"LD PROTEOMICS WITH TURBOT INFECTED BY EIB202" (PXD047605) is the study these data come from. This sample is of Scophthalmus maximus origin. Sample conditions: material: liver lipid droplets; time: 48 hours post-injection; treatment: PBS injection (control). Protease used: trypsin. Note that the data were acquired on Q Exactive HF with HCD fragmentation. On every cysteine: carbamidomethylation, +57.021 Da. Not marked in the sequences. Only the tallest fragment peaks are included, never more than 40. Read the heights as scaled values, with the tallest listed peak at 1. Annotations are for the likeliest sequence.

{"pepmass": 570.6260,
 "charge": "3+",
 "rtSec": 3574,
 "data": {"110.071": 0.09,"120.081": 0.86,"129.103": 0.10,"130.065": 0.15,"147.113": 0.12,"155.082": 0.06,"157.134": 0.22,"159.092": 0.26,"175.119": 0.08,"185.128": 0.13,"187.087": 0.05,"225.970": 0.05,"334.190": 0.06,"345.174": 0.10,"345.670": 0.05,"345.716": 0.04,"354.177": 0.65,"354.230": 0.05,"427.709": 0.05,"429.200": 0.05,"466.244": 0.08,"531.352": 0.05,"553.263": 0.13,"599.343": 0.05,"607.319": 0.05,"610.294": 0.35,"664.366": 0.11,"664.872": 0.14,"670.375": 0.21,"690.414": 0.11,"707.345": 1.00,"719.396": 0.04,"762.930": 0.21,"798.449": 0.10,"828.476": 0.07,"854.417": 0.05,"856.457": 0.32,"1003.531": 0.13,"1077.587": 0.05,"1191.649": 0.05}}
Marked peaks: 175.119 [y1 +R], 466.244 [y4 +GAY], 553.263 [y5 +S], 610.294 [y6 +G], 707.345 [y7 +P], 354.177 [y7^2], 854.417 [y8 +F], 427.709 [y8^2], 599.343 [b5], 670.375 [b6 +A], 856.457 [b7 +W], 1003.531 [b8 +F], 345.174 [y7-18^2], 345.670 [y7-17^2], 155.082 [internal PG], 429.200 [internal DLEA], 120.081 [Imm-F], 159.092 [Imm-W]
Leading candidate: KLDLEAWFPGSGAYR, 99%
Mods: none
Elemental formula: C80H116N20O22
Calculated monoisotopic mass: 1708.8573 Da
Error: -0.7 ppm
Share of listed intensity explained: 69%